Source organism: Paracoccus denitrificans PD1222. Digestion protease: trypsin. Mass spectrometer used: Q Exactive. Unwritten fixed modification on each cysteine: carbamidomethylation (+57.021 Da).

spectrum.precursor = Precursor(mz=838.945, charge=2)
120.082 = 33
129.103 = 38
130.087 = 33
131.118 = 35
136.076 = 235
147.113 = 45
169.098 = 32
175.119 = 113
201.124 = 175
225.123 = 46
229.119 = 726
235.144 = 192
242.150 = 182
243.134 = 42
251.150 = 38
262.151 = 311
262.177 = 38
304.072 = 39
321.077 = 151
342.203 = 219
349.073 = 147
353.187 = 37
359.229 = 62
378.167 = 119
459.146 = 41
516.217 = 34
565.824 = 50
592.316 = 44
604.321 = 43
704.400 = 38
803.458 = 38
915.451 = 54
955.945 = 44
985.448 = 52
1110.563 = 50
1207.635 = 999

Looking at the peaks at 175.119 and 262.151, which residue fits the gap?
The gap comes to 87.032. The residue that fits is serine (S), residue mass 87.032.

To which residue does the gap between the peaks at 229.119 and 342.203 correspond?
Spacing 113.084 -> leucine or isoleucine (L/I), residue mass 113.084.

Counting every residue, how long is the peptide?
Length: 15 residues.

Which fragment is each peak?
y1 175.119, y2 262.151, y6 704.400, y7 803.458, y11 1207.635, y11^2 604.321, b2 229.119, b3 342.203, a2 201.124, int EL-H2O 225.123, int LQ 242.150, int EL 243.134, immonium Y 136.076

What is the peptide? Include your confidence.
VELQPGSYVITLDSR [very strong]

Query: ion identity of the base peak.
The peak at m/z 1207.635 is the ion y11, which here means the last 11 residues (PGSYVITLDSR), charge 1+.

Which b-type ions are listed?
b2 and b3.